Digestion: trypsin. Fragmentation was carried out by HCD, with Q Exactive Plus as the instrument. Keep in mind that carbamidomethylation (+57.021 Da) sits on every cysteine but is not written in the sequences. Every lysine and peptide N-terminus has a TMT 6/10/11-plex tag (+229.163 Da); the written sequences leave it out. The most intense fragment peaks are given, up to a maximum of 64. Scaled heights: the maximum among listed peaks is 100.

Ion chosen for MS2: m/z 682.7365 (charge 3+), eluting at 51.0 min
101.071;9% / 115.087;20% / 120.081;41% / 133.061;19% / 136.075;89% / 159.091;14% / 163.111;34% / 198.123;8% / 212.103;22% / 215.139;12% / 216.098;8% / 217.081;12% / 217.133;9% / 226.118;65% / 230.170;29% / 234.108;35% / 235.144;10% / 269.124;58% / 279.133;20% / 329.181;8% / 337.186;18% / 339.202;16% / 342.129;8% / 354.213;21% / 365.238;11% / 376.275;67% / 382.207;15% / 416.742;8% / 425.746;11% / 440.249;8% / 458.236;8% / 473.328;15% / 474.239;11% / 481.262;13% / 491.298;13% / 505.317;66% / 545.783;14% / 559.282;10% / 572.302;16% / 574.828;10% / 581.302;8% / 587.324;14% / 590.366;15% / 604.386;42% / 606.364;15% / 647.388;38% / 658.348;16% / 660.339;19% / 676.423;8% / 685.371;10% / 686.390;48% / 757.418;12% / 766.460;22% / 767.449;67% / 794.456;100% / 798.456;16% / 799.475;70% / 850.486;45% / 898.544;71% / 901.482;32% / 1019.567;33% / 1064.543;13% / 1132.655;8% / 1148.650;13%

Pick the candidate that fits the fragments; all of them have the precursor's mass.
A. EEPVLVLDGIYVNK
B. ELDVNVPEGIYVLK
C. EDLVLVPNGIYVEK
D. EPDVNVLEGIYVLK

The answer is C.

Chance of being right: 99%
Marked peaks: 376.275 y1, 505.317 y2, 604.386 y3, 767.449 y4, 1148.650 y8, 574.828 y8^2+, 474.239 b2, 587.324 b3, 686.390 b4, 799.475 b5, 898.544 b6, 269.124 internal PNG, 382.207 internal PNGI, 136.075 Imm-Y, 230.170 tag ion